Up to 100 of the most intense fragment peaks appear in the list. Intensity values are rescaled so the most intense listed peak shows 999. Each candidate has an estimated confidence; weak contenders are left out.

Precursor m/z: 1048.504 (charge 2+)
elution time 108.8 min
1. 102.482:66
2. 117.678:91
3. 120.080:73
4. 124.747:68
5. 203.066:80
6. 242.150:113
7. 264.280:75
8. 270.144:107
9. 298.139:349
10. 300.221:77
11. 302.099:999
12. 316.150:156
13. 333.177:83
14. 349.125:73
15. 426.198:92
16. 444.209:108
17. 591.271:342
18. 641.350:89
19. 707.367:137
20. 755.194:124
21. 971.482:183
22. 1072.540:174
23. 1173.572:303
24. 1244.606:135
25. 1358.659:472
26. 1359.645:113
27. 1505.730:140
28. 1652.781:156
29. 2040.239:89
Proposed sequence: DSLQFFNATTTYGNFLEK
Confidence in the match: 99%
Elemental formula: C96H138N22O31; Matched intensity: 59%; Bonds covered: 10 of 17; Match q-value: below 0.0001; Protein's organism: Liquorilactobacillus hordei; Measured neutral mass: 2094.993 Da; Residues whose order the peaks leave open: D1-S2, T11-Y12, G13-K18
Identified fragments: 707.367 (y6) | 971.482 (y8) | 1072.540 (y9) | 1173.572 (y10) | 1244.606 (y11) | 1358.659 (y12) | 1505.730 (y13) | 1652.781 (y14) | 203.066 (b2) | 316.150 (b3) | 444.209 (b4) | 591.271 (b5) | 298.139 (b3-H2O) | 426.198 (b4-H2O) | 242.150 (int. LQ) | 120.080 (immonium F)

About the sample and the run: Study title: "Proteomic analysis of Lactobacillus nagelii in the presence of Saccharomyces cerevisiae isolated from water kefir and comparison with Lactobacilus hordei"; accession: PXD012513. Label-free proteomics of water kefir lactic acid bacteria (Lactobacillus nagelii and Lactobacillus hordei) grown alone or in co-culture with Saccharomyces cerevisiae, to predict metabolic exchange between bacteria and yeast. Cultures were grown in water kefir medium for 10 h in triplicate; this dataset holds a single-culture L. hordei run. Conditions of this sample: organism: Liquorilactobacillus hordei; strain: TMW 1.1822; material: whole culture cells; treatment: none (single culture); time: 10 hour; medium: water kefir medium. Enzyme used for proteolysis: trypsin. Instrument used: Q Exactive HF. Fragmentation used: HCD.